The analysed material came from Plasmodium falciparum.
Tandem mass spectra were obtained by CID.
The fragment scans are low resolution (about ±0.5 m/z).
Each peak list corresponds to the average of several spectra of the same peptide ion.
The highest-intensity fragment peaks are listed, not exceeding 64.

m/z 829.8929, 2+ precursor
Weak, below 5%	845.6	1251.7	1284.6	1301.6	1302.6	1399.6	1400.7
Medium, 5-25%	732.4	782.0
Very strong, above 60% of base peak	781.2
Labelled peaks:
mz,ion
732.4,y6
845.6,y7
1284.6,b10
1301.6,b11-H3PO4
781.2,precursor-H3PO4++
1302.6,b11-H3PO4 M+1
Peptide candidates:
- KIS(ph)NQYINQDDIK (more likely than not)
- KISNQY(ph)INQDDIK (less likely)